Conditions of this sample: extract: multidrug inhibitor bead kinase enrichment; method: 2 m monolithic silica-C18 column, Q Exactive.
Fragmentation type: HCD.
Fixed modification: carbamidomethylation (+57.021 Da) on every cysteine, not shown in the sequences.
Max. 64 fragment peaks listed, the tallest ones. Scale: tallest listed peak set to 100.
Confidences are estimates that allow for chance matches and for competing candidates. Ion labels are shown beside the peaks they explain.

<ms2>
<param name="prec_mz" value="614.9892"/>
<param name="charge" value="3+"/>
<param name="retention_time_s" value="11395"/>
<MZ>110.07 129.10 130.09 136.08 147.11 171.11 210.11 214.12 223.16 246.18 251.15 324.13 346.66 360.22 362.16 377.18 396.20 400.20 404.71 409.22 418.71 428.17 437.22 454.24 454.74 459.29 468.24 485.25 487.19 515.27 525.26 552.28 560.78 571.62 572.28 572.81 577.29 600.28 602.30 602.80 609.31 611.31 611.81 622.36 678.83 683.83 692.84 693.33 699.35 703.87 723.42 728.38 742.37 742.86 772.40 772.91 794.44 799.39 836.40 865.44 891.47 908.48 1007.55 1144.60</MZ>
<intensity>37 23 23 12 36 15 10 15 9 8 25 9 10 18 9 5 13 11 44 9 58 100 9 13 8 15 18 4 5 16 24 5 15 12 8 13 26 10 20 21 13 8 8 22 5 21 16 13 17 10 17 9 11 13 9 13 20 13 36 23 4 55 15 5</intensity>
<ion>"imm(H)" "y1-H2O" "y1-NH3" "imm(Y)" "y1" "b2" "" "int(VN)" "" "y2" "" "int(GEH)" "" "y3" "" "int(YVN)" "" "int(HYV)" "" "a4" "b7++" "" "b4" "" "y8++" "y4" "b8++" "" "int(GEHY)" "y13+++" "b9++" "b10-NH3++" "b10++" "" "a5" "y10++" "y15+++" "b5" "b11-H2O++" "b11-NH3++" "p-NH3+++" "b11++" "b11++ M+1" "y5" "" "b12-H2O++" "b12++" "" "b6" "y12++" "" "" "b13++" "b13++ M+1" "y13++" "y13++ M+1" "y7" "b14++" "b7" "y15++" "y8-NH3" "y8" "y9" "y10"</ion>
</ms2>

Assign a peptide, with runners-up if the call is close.
IGEHYVHVNATYVNVK (almost certain)